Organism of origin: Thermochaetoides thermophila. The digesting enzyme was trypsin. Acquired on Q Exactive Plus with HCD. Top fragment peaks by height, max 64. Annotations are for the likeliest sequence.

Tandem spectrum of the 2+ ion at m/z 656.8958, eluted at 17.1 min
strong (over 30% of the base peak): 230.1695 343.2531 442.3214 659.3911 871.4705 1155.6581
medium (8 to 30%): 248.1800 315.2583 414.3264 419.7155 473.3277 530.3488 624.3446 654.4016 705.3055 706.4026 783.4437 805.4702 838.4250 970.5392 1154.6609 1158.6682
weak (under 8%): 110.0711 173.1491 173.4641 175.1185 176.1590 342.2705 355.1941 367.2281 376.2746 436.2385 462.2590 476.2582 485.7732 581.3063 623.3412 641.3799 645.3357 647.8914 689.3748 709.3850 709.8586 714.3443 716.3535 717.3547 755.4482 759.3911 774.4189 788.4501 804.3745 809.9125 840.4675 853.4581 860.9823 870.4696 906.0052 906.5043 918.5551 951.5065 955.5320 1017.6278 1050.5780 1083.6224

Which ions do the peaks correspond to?
y(1) +K(+229.16): 376.2746
y(2) +P: 473.3277
y(3) +G: 530.3488
y(4) +E: 659.3911
y(5) +D: 774.4189
y(6) +P: 871.4705
y(6) 2+: 436.2385
y(7) +V: 970.5392
y(7) 2+: 485.7732
b(1) +(+229.16)-I: 343.2531
b(2) +V: 442.3214
b(4) +PD: 654.4016
b(5) +E: 783.4437
b(6) +G: 840.4675
y(4)-H2O: 641.3799
y(6)-H2O: 853.4581
a(1): 315.2583
a(2): 414.3264
a(5): 755.4482
parent-H2O 2+: 647.8914
cleaved tag: 230.1695

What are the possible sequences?
(+229.16)-IVPDEGPK(+229.16)
Confidence: firm
Other possibilities: none found

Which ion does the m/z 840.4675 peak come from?
m/z 840.4675 is due to b(6), that is, the first 6 residues (IVPDEG), charge 1+.

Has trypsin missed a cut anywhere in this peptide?
None.

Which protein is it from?
Uncharacterized protein (CTHT_0025920, G0S692, Chaetomium thermophilum), residues 74 to 81.